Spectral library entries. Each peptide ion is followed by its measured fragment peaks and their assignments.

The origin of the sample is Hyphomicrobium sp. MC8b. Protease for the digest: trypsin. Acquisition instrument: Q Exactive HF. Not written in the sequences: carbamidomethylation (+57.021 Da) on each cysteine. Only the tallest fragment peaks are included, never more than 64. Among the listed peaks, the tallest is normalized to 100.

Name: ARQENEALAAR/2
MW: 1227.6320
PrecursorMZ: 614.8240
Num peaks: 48
86.10 42 imm. L/I
101.07 30 imm. Q
112.09 13 imm. R-NH3
115.09 13
129.10 12
157.11 7 y1-H2O+
158.09 37 y1-NH3+
175.12 100 y1+
186.09 9
186.12 9
211.12 66 b2-NH3+
213.78 12
228.15 26 b2+
229.13 14 y2-NH3+
246.16 9 y2+
257.12 34
260.20 31
300.17 27 y3-NH3+
315.12 8
317.19 31 y3+
339.17 12
356.19 44
359.26 8
364.67 8 b6++
400.19 10 b7++
424.26 10
469.28 11
485.25 9 b4+
492.25 12 b9++
501.31 49 y5+
570.79 14 y10-NH3++
579.30 13 y10++
598.36 12
630.36 12 y6+
700.34 7 a6+
728.33 32 b6+
744.40 33 y7+
799.37 39 b7+
873.44 34 y8+
884.46 15 a8+
912.45 31 b8+
955.49 12 a9+
983.49 47 b9+
1001.50 70 y9+
1026.53 33 a10+
1027.54 9
1054.53 22 b10+
1055.51 9
Confidence in the match: confident

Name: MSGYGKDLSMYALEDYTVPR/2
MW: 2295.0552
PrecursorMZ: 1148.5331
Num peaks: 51
169.10 6
175.12 7 y1+
186.12 26 internal GK
195.09 6
219.08 9 b2+
255.14 11 y2-NH3+
258.09 21 b3-H2O+
258.14 7
272.17 58 y2+
276.10 22 b3+
307.12 7
324.15 36
371.24 9 y3+
411.17 22
439.16 6 b4+
470.19 8
472.28 7 y4+
500.22 6
521.23 6
590.26 6
608.27 8
615.38 7
635.35 84 y5+
698.32 6
721.30 9 b7-H2O+
726.31 8
739.30 24 b7+
750.38 27 y6+
795.36 9
852.38 9 b8+
867.38 8
879.42 31 y7+
939.44 9
992.50 33 y8+
998.50 8
1063.53 44 y9+
1084.56 23
1085.58 37
1087.56 9
1184.63 9
1210.63 10
1211.63 21
1226.60 67 y10+
1298.73 8
1357.64 49 y11+
1444.67 100 y12+
1542.35 7
1557.74 47 y13+
1672.78 54 y14+
1674.78 24
1857.90 20 y16+
Confidence in the match: confident